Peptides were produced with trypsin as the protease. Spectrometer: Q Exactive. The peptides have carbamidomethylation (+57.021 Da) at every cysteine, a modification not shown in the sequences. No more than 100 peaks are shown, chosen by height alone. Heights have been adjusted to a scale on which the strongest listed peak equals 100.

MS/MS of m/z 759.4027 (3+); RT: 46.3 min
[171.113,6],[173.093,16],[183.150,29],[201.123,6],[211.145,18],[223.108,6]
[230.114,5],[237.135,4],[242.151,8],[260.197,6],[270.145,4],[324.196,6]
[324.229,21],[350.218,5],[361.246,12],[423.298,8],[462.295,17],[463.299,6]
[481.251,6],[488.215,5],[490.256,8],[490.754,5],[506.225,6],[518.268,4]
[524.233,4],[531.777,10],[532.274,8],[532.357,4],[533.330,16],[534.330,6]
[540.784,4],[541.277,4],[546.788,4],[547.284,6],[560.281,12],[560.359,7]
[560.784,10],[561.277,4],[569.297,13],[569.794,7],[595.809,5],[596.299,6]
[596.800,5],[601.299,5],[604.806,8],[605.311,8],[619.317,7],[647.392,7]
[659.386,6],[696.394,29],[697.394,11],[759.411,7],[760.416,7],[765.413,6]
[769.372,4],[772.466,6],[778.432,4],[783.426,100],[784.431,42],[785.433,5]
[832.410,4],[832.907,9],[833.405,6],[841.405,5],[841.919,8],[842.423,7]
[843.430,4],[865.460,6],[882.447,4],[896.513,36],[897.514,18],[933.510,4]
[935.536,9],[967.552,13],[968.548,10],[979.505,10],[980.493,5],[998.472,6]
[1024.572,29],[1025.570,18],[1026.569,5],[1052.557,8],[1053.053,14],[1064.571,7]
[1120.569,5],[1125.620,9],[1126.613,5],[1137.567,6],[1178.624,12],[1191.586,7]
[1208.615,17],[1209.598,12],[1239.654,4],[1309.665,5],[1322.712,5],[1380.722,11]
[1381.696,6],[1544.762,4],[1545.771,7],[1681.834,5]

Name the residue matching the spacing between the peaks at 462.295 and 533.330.
Spacing 71.035 -> alanine (A), residue mass 71.037.

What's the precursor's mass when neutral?
A neutral mass of 2275.186 Da follows from (m/z − 1.00728) × 3.

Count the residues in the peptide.
A total of 22 residues.

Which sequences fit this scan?
TAPILVHSMSNTGAISYATTLK - very high, 99%

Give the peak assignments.
y2: 260.197
y3: 361.246
y4: 462.295
y5: 533.330
y6: 696.394
y7: 783.426
y8: 896.513
y9: 967.552
y10: 1024.572
y11: 1125.620
y12: 1239.654
y15: 1544.762
y16: 1681.834
y16^2: 841.405
y20^2: 1052.557
b2: 173.093
b3: 270.145
b13: 1309.665
b14: 1380.722
y7-18: 765.413
y16-18^2: 832.410
y16-17^2: 832.907
y17-17^2: 882.447
a3: 242.151
internal PI-28: 183.150
internal IS: 201.123
internal PI: 211.145
internal TGA: 230.114
internal VH: 237.135
internal PIL: 324.229
internal LVH: 350.218
internal PILV: 423.298
internal PILVH: 560.359
internal PILVHS: 647.392
y4 13C: 463.299
y5 13C: 534.330
y6 13C: 697.394
y7 13C: 784.431
y7 13C2: 785.433
y16-17^2 13C: 833.405
y8 13C: 897.514
y9 13C: 968.548
y10 13C: 1025.570
y10 13C2: 1026.569
y20^2 13C: 1053.053
y15 13C: 1545.771

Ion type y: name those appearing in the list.
y2, y3, y4, y5, y6, y7, y8, y9, y10, y11, y12, y15, y16 and y20.